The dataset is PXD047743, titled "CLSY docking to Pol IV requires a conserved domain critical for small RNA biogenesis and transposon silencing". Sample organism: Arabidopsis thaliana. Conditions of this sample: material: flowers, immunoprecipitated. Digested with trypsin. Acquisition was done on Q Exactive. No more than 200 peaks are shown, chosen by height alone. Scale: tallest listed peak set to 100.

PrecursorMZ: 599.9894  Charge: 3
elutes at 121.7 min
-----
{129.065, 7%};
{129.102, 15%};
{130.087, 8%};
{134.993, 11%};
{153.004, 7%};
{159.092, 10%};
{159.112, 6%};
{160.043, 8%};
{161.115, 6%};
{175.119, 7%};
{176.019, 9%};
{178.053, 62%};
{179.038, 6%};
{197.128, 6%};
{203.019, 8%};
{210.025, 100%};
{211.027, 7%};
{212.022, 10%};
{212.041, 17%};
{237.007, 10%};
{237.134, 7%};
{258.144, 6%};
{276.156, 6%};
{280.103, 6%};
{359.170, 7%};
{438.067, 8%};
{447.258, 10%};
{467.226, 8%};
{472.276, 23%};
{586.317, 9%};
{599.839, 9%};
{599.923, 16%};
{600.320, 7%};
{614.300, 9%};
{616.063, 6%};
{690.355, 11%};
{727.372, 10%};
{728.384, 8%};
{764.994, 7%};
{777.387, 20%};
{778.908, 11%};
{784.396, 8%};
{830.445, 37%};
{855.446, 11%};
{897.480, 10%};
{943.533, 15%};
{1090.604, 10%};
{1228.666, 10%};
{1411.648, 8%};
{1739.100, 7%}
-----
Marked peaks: {"129.07": "b2", "129.10": "y1-H2O", "130.09": "y1-NH3", "258.14": "y2-H2O", "276.16": "y2", "359.17": "int. PFN", "467.23": "int. TEVH", "472.28": "y4", "586.32": "y5", "690.36": "b7-H2O", "778.91": "y13^2", "830.45": "y7", "855.45": "b8", "943.53": "y8", "1090.60": "y9"}
ID: AGITEVHFLPFNPVEK
Match confidence: 99%
Modifications: none | Elemental formula: C85H128N20O23 | Theoretical neutral mass: 1796.9461 Da | Precursor error: +0.1 ppm | Observed mass: 1796.946 Da